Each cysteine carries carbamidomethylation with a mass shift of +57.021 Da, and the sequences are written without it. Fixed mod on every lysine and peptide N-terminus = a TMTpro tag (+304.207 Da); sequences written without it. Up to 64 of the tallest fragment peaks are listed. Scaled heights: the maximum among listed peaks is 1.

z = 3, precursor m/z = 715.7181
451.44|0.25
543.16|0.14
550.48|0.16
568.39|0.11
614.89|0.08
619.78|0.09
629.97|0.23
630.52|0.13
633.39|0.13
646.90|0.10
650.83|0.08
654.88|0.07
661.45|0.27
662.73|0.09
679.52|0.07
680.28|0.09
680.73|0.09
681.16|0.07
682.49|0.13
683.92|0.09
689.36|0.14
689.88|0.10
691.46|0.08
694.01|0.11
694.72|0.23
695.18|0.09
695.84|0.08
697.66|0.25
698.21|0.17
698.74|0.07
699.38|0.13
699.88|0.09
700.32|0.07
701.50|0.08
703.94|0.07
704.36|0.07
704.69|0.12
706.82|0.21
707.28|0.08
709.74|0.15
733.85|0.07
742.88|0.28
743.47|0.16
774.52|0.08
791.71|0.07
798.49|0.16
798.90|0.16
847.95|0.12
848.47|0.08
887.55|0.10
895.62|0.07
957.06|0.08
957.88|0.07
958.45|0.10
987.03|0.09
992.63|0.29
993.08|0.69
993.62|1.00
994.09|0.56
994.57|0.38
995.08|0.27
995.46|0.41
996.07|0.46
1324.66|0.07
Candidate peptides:
  NLEPEWAAAASEVK + a sodium ion in place of a proton (+21.982 Da) (site open): 0.40
  other: 0.60
Annotated peaks:
451.44: y1
550.48: y2
629.97: y9(2+)
633.39: a3
661.45: b3
679.52: b10(2+)
694.72: y10(2+)
701.50: y3
733.85: y11-18(2+)
742.88: y11(2+)
798.49: b12(2+) or y12-18(2+)
847.95: b13(2+)
887.55: b5

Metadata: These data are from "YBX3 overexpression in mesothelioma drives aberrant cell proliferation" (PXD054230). The origin of the sample is Homo sapiens. The peptides result from digestion with trypsin. The instrument was Orbitrap Fusion Lumos, and the fragmentation method was CID. Fragments were measured at unit resolution, so match them within 0.5 m/z.